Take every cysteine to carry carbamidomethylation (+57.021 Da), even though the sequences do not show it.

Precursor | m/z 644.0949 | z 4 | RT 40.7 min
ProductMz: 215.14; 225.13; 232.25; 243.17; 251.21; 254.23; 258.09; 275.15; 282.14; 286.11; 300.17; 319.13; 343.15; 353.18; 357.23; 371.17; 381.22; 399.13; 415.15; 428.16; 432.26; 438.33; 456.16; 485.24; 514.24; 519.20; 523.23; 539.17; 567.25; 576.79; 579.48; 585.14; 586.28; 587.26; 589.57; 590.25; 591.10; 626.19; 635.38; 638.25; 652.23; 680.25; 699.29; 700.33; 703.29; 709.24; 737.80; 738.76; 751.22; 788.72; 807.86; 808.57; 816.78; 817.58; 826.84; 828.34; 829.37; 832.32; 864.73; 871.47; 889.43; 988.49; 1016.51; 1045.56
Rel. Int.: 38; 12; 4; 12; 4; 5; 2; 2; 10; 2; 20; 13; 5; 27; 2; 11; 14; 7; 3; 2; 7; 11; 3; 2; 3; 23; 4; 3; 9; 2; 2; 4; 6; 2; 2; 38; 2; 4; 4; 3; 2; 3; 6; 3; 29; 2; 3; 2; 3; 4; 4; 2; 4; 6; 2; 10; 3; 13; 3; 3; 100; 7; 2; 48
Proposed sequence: KLGADTIEIGTGNSSIHQLSLYQK
Estimated confidence: 99%
Mods: none
Elemental formula: C112H185N31O38
Mass error: +0.3 ppm
Intensity explained: 20%
Precursor neutral mass: 2572.350 Da
Peak annotations: y2 = 275.15, y3 = 438.33, y5 = 638.25, y8 = 1016.51, y13^2+ = 737.80, b5 = 485.24, b5^2+ = 243.17, b6 = 586.28, b7 = 699.29, b8 = 828.34, y2-NH3 = 258.09, b2-NH3 = 225.13, b3-NH3 = 282.14, b4-NH3 = 353.18, b6 isotope = 587.26, b7 isotope = 700.33, b8 isotope = 829.37

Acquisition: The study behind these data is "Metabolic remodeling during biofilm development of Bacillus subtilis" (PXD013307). The sample analysed here came from Bacillus subtilis subsp. subtilis NCIB 3610 = ATCC 6051 = DSM 10. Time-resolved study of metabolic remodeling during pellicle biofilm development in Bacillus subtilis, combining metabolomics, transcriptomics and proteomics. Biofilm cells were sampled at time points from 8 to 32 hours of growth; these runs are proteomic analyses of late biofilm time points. Recorded for this sample: strain: NCIB 3610; material: pellicle biofilm cells; time: 28 h. Enzymatic digestion was performed using trypsin. Fragmentation was done with HCD. Fragments were measured at unit resolution, so match them within 0.5 m/z.